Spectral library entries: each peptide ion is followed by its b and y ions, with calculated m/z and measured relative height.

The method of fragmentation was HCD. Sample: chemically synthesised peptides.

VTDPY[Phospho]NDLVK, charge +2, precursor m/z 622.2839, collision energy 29
147.113 (8) = y1+
201.123 (15) = b2+
246.181 (3) = y2+
316.150 (4) = b3+
359.265 (3) = y3+
464.712 (100) = y7++
522.226 (41) = y8++
572.750 (7) = y9++
588.335 (2) = y5+
831.365 (5) = y6+
928.418 (71) = y7+
1043.444 (42) = y8+
1144.492 (8) = y9+

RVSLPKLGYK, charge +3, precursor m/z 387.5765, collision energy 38
147.113 (46) = y1+
256.177 (22) = b2+
310.176 (27) = y2+
343.209 (100) = b3+
353.218 (3) = y6++
367.198 (45) = y3+
397.766 (3) = b7++
426.277 (12) = b8++
456.293 (91) = b4+
480.282 (45) = y4+
553.346 (7) = b5+
608.377 (18) = y5+
681.441 (14) = b6+
705.429 (10) = y6+

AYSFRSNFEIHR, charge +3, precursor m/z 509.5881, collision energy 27
175.119 (3) = y1+
235.108 (6) = b2+
312.178 (2) = y2+
425.262 (5) = y3+
529.778 (1) = y8++
554.305 (3) = y4+
603.312 (8) = y9++
646.828 (100) = y10++
728.360 (15) = y11++
826.384 (2) = b7+